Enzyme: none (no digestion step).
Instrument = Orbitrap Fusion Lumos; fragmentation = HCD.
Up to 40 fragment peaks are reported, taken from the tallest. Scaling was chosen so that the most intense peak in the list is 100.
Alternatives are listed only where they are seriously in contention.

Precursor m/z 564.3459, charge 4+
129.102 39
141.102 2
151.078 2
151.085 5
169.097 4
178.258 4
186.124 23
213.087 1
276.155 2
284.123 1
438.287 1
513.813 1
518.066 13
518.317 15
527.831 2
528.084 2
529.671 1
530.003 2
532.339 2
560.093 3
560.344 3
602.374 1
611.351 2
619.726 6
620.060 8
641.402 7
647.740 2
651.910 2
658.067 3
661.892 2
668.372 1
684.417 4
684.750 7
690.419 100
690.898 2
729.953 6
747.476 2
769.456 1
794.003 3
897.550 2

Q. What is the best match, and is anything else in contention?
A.
* GKPDAAKKGVVKAEKSKKKKE | 0.99

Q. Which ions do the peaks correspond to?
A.
690.419,y19³⁺
186.124,b2
518.317,y19⁴⁺ M+1
518.066,y19⁴⁺
620.060,y17³⁺ M+1
729.953,y13²⁺
619.726,y17³⁺
169.097,b2-NH3
560.344,p-NH3⁴⁺ M+1
658.067,y18³⁺
560.093,p-NH3⁴⁺
794.003,y14²⁺
276.155,y2
651.910,y11²⁺
747.476,y6
530.003,y14³⁺ M+1
611.351,int. PDAAKK
438.287,y7²⁺
529.671,y14³⁺
668.372,b7
213.087,int. PD
284.123,int. PDA
602.374,y10²⁺